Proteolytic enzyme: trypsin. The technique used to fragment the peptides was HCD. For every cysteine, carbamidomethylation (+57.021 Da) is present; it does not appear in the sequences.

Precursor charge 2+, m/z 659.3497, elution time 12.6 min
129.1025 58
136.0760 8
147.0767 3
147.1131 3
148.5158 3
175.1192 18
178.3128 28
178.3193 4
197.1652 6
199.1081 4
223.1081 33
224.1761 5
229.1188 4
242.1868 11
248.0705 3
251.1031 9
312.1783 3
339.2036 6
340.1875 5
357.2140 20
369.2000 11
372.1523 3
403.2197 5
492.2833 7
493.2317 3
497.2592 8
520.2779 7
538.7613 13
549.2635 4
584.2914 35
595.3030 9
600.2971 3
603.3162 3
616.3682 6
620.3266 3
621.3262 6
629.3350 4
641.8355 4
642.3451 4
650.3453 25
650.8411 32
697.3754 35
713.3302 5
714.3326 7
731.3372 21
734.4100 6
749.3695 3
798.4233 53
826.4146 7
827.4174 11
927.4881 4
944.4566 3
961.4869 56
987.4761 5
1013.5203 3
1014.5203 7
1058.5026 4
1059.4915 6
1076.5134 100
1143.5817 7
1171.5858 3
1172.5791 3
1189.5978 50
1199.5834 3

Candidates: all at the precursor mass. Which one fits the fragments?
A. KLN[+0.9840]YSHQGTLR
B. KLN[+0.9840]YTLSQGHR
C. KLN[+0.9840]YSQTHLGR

B

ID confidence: 99%
Ion assignments:
mz,ion
175.12,y1
312.18,y2
369.20,y3
497.26,y4
584.29,y5
697.38,y6
798.42,y7
961.49,y8
1076.51,y9
538.76,y9^2
1189.60,y10
595.30,y10^2
242.19,b2
357.21,b3
520.28,b4
621.33,b5
734.41,b6
1143.58,b10
944.46,y8-NH3
1058.50,y9-H2O
1059.49,y9-NH3
1171.59,y10-H2O
1172.58,y10-NH3
224.18,b2-H2O
339.20,b3-H2O
340.19,b3-NH3
603.32,b5-H2O
492.28,a4
650.35,prec-H2O^2
650.84,prec-NH3^2
229.12,internal LN[+0.9840]
493.23,internal LN[+0.9840]YT
136.08,imm(Y)